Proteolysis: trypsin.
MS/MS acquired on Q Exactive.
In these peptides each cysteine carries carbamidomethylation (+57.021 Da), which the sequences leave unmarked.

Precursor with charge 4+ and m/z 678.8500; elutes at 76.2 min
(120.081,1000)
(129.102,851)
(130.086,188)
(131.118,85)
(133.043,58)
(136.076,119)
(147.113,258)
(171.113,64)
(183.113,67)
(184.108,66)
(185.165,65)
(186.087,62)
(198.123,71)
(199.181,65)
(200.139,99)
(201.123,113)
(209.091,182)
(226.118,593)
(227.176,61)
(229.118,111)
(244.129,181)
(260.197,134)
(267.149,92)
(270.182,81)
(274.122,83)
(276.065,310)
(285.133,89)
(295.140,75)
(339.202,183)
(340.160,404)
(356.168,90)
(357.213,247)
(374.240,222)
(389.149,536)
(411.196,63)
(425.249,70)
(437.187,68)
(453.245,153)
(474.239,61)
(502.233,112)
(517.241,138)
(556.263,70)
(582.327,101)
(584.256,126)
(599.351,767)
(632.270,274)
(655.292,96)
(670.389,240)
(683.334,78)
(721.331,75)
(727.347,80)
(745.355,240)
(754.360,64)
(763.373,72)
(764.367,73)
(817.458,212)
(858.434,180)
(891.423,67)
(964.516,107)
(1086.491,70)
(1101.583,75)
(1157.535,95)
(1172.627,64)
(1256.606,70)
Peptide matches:
* DKLCDLLVANNHFAHFFAPQNLK | 99%
Mods: only the fixed ones
Chemical formula: C124H186N34O33S
Calculated monoisotopic mass: 2711.3642 Da
Precursor mass error: +2.5 ppm
Cleavages seen: 15 of 22
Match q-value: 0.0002
Neutral mass: 2711.371 Da
What each peak is:
| m/z | ion |
|---|---|
| 120.081 | immonium F |
| 129.102 | y1-H2O |
| 130.086 | y1-NH3 |
| 133.043 | immonium C(cam) |
| 147.113 | y1 |
| 171.113 | int VA |
| 186.087 | int AN |
| 199.181 | int LL-CO |
| 201.123 | int DL-CO |
| 226.118 | b2-H2O |
| 227.176 | int LL |
| 229.118 | int DL |
| 244.129 | b2 |
| 260.197 | y2 |
| 274.122 | int LC |
| 276.065 | int CD |
| 285.133 | int HF |
| 339.202 | b3-H2O |
| 340.160 | int PQN |
| 357.213 | b3 |
| 374.240 | y3 |
| 389.149 | int LCD |
| 411.196 | int APQN |
| 437.187 | int ANNH |
| 453.245 | int PQNL |
| 502.233 | int LCDL |
| 517.241 | b4 |
| 582.327 | y5-NH3 |
| 599.351 | y5 |
| 632.270 | b5 |
| 670.389 | y6 |
| 727.347 | b6-H2O |
| 745.355 | b6 |
| 817.458 | y7 |
| 858.434 | b7 |
| 964.516 | y8 |
| 1101.583 | y9 |
| 1172.627 | y10 |